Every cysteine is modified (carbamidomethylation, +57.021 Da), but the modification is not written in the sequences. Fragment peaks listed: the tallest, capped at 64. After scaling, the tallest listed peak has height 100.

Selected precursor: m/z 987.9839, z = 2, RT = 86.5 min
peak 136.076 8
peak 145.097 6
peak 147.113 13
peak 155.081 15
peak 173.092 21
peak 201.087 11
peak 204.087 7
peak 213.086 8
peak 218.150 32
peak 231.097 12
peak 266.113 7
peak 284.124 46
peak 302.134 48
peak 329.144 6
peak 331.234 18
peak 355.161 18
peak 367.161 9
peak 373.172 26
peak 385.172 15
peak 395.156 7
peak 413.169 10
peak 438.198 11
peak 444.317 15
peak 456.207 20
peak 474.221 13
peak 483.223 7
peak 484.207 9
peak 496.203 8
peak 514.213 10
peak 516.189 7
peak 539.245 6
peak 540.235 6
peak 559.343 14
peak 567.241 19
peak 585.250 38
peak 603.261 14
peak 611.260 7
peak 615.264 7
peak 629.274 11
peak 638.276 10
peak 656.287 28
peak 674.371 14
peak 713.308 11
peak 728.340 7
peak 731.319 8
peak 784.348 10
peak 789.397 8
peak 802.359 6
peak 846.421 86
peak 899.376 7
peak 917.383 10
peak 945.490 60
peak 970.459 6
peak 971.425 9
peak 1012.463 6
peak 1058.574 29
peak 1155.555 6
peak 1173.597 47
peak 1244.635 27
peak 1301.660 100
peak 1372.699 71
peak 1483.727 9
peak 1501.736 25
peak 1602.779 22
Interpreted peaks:
- y13, 1301.660
- y8, 846.421
- y14, 1372.699
- y9, 945.490
- b3, 302.134
- y11, 1173.597
- b3-18, 284.124
- b6-18, 585.250
- y2, 218.150
- y10, 1058.574
- b7-18, 656.287
- y12, 1244.635
- b4, 373.172
- y15, 1501.736
- y16, 1602.779
- b2, 173.092
- b5-18, 456.207
- y3, 331.234
- b4-18, 355.161
- y4, 444.317
- b2-18, 155.081
- y5, 559.343
- b6, 603.261
- y6, 674.371
- b5, 474.221
- y1, 147.113
- internal TE, 231.097
- internal EA, 201.087
- b8-18, 713.308
- b10, 917.383
- b9-18, 784.348
- y15-18, 1483.727
- internal TE-18, 213.086
- y7, 789.397
- b8, 731.319
- b10-18, 899.376
- b9, 802.359
- a2, 145.097
- b11-18, 1012.463
- internal EAGA, 329.144
Leading candidate: ATEATEAGADIVGDDDLIAK, 99%
Mass error: +5.2 ppm
Bonds covered: 18 of 19
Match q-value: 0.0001
Residues the ladder does not order: A1-T2

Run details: The proteins were cleaved with trypsin.